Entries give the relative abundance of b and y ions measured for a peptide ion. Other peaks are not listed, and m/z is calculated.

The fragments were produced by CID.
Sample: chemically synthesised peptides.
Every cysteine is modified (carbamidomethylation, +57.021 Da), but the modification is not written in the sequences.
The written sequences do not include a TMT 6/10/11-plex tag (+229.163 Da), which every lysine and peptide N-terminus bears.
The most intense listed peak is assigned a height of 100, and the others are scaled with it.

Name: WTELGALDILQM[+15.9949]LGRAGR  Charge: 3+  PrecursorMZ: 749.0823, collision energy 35
	565.827	33 [y10++]
	646.340	33 [b3]
	887.482	67 [b6]
	915.499	33 [y17++]
	1115.593	100 [b8]

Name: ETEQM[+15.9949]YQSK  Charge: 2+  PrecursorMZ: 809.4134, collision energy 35
	359.213	100 [b1]
	376.276	100 [y1]
	463.308	100 [y2]
	589.303	100 [b3]
	754.430	100 [y4]

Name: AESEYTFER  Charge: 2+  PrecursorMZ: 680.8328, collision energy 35
	301.207	23 [b1]
	304.162	3 [y2]
	430.250	49 [b2]
	451.230	6 [y3]
	517.282	27 [b3]
	530.733	61 [y8++]
	552.278	12 [y4]
	646.325	100 [b4]
	715.341	82 [y5]
	809.388	57 [b5]
	844.384	11 [y6]
	910.436	72 [b6]
	931.416	65 [y7]
	1057.504	30 [b7]
	1060.458	48 [y8]
	1186.547	86 [b8]

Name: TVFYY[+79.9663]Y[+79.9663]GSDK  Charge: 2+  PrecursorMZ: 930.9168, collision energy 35
	331.218	22 [b1]
	376.276	68 [y1]
	430.286	66 [b2]
	491.303	7 [y2]
	577.355	27 [b3]
	578.335	14 [y3]
	635.356	12 [y4]
	642.743	2 [y7++]
	716.277	3 [y8++]
	740.418	16 [b4]
	878.386	10 [y5]
	983.448	8 [b5]
	1121.416	13 [y6]
	1226.477	3 [b6]
	1283.499	4 [b7]
	1284.479	25 [y7]
	1370.531	2 [b8]
	1431.547	100 [y8]
	1485.558	45 [b9]
	1530.616	13 [y9]